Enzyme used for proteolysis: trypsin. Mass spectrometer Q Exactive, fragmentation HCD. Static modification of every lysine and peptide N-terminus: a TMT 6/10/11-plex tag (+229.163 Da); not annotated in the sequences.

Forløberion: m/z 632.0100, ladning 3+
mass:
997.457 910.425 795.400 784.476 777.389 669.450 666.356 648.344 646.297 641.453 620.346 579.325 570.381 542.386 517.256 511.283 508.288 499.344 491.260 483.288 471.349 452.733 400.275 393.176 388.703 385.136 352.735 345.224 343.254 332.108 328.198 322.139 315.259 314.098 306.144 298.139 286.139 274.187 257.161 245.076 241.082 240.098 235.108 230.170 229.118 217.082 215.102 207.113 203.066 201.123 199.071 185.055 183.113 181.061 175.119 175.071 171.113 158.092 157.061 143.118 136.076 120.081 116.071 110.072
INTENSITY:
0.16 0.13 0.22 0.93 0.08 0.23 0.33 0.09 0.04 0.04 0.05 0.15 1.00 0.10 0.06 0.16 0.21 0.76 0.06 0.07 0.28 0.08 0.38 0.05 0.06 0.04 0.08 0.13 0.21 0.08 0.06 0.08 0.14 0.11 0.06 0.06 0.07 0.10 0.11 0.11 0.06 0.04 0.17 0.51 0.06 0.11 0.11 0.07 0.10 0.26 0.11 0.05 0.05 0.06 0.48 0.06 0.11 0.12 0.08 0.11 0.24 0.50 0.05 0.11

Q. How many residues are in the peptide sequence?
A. It contains 16 residues.

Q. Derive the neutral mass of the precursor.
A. Multiplying (m/z − 1.00728) by 3 gives a neutral mass of 1893.008 Da.

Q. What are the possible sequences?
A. IGVAVDLSDESAYAVR
Chance of being right: 0.99
Runners-up: nothing close

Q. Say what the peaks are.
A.
m/z 570.381: b4
m/z 784.476: b6
m/z 499.344: b3
m/z 230.170: intact tag
m/z 175.119: y1
m/z 400.275: b2
m/z 666.356: y6
m/z 471.349: a3
m/z 201.123: int(LS)
m/z 136.076: immonium Y
m/z 669.450: b5
m/z 795.400: y7
m/z 343.254: b1
m/z 508.288: y4
m/z 235.108: int(AY)
m/z 997.457: y9
m/z 579.325: y5
m/z 315.259: a1
m/z 910.425: y8
m/z 345.224: y3
m/z 158.092: y1-17
m/z 215.102: int(VD)
m/z 171.113: int(VA)
m/z 245.076: int(DE)
m/z 217.082: int(ES)
m/z 143.118: int(VA-28)
m/z 257.161: y2-17
m/z 199.071: int(ES-18)
m/z 314.098: int(SDE-18)
m/z 542.386: a4
m/z 274.187: y2
m/z 203.066: int(SD)
m/z 648.344: y6-18
m/z 332.108: int(SDE)
m/z 777.389: y7-18
m/z 322.139: int(SAY)
m/z 207.113: int(AY-28)
m/z 286.139: int(AVD)
m/z 306.144: int(AYA)
m/z 328.198: y3-17
m/z 175.071: int(SD-28)
m/z 491.260: y4-17
m/z 229.118: int(DL)
m/z 185.055: int(SD-18)
m/z 393.176: int(SAYA)
m/z 183.113: int(LS-18)
m/z 641.453: a5